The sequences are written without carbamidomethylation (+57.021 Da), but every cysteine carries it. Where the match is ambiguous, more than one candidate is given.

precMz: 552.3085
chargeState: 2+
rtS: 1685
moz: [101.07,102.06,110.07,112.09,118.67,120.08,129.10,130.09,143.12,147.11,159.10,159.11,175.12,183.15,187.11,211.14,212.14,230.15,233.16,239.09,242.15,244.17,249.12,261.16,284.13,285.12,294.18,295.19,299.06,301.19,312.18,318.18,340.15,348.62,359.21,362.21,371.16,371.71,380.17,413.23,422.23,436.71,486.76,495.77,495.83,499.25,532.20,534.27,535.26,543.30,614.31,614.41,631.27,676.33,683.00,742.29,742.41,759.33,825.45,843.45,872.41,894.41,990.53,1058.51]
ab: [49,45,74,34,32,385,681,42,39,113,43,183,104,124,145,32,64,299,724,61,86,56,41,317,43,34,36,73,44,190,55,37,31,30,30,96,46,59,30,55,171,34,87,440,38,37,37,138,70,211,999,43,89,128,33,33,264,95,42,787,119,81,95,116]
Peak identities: 102.06 is immonium E, 120.08 is immonium F, 129.10 is y1-H2O+, 130.09 is y1-NH3+, 147.11 is y1+, 212.14 is TK-H2O internal, 230.15 is TK internal, 233.16 is a2+, 244.17 is y2+, 249.12 is FT internal, 261.16 is b2+, 294.18 is b5++, 301.19 is y3+, 362.21 is b3+, 371.71 is y7++, 413.23 is y8-H2O++, 422.23 is y8++, 486.76 is y9-H2O++, 495.77 is y9++, 499.25 is y5-H2O+, 543.30 is precursor-H2O++, 614.31 is y6+, 742.41 is y7+, 825.45 is y8-H2O+, 843.45 is y8+, 990.53 is y9+
Candidate: LFTKPSEGPK
Reliability: confident
Theoretical neutral mass: 1102.6023 Da
Precursor mass error: +0.2 ppm
Share of listed intensity explained: 72%
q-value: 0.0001
From protein: TPX2 C-terminal domain-containing protein (AXG93_517s1340, A0A176VI50)
Taxon: Marchantia polymorpha

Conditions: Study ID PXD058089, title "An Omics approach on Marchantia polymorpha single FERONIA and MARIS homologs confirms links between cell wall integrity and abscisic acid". Sample species: Marchantia polymorpha. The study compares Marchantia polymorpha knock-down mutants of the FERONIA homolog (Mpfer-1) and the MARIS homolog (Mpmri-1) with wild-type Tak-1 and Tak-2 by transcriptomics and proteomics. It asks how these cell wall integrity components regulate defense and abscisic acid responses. Sample conditions: run type: fraction series; material: thallus with rhizoids; pooled conditions: Tak-1, Tak-2, Mpfer-1, Mpmri-1; extract: strong cation exchange fractionation; fraction: SCX fraction 8. Proteins were proteolysed with trypsin. Setup: Q Exactive Plus, HCD.